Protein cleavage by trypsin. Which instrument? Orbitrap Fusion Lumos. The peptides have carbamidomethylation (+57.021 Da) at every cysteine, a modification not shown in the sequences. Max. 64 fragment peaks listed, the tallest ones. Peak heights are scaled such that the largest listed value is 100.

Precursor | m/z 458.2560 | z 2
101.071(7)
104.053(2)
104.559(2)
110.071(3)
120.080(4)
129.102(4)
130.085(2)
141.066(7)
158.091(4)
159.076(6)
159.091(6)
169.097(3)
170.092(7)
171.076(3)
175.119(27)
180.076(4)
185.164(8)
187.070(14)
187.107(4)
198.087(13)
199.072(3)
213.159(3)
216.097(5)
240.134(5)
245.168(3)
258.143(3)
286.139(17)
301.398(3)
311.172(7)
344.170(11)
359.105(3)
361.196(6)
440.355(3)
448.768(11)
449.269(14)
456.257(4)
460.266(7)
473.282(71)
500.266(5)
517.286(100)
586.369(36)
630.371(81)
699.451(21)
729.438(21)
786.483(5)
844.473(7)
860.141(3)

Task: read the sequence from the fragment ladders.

Precursor m/z 458.2560 at 2+ works out to 914.497 Da neutral mass.

For the y series, read from the C-terminus and start from water plus a proton (19.018):
y1 175.119: +156.101 = R
y2 361.196: +186.077 = W
y3 460.266: +99.070 = V
y4 517.286: +57.020 = G
y5 630.371: +113.085 = L/I
y6 729.438: +99.067 = V
y7 844.473: +115.035 = D
Remainder from the last y ion to MH+: 71.03 = A

b ladder from the N-terminus, baseline proton = 1.007:
b(n) 187.070: +186.063 = a gap that fits W, or A + D, or E + G (order open)
b(n) 286.139: +99.069 = V

Assigned peptide ADVLGVWR, theoretical mass 914.497 Da. These steps cannot tell L from I.

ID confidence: almost certain
Peak annotations: y1-NH3 (158.091), a2 (159.076), imm(W) (159.091), y1 (175.119), internal-VL-CO (185.164), b2 (187.070), internal-VL (213.159), a3 (258.143), b3 (286.139), y2-NH3 (344.170), y2 (361.196), internal-LGVW (456.257), y3 (460.266), y4 (517.286), y5 (630.371), y6 (729.438), y7 (844.473)